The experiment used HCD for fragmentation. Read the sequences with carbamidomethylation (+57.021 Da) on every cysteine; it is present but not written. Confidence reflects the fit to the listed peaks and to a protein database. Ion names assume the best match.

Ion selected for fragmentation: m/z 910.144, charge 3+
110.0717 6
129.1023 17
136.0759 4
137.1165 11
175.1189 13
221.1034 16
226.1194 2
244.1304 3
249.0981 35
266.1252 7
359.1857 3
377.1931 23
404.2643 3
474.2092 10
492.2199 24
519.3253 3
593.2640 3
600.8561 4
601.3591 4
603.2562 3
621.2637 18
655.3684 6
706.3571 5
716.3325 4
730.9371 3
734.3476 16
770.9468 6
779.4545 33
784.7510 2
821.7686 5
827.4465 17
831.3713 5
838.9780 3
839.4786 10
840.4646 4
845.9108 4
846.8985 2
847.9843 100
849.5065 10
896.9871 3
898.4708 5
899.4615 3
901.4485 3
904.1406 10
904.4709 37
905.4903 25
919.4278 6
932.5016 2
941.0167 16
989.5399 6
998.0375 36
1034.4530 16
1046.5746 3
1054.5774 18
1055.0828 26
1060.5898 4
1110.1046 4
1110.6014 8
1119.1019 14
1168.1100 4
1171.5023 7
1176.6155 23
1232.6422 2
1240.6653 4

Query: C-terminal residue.
Arginine, i.e. R.

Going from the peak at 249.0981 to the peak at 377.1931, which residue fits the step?
The difference is 128.0950, which corresponds to lysine (K), residue mass 128.0950.

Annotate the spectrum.
110.0717 (imm H); 136.0759 (imm Y); 175.1189 (y1); 221.1034 (a2); 244.1304 (KD internal); 249.0981 (b2); 359.1857 (b3-H2O); 377.1931 (b3); 404.2643 (y3); 474.2092 (b4-H2O); 492.2199 (b4); 519.3253 (y8²⁺); 593.2640 (a5); 600.8561 (y9²⁺); 601.3591 (y9²⁺ isotope); 603.2562 (b5-H2O); 621.2637 (b5); 655.3684 (y5); 706.3571 (a6); 716.3325 (b6-H2O); 734.3476 (b6); 770.9468 (y12-NH3²⁺); 779.4545 (y12²⁺); 784.7510 (y19³⁺); 827.4465 (y20³⁺); 831.3713 (b7-NH3); 838.9780 (y13-H2O²⁺); 839.4786 (y13-NH3²⁺); 847.9843 (y13²⁺); 896.9871 (y14-NH3²⁺); 904.1406 (p-H2O³⁺); 904.4709 (p-NH3³⁺); 905.4903 (y14²⁺); 919.4278 (b8); 932.5016 (y15-NH3²⁺); 941.0167 (y15²⁺); 998.0375 (y16²⁺); 1034.4530 (b9); 1054.5774 (y17²⁺); 1055.0828 (y17²⁺ isotope); 1110.1046 (y18-H2O²⁺); 1110.6014 (y18-H2O²⁺ isotope); 1119.1019 (y18²⁺); 1168.1100 (y19-NH3²⁺); 1176.6155 (y19²⁺); 1240.6653 (y20²⁺)

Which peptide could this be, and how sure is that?
1) [-17.0265]-QHKDELNADHPFIYIIRHNKTR - 99%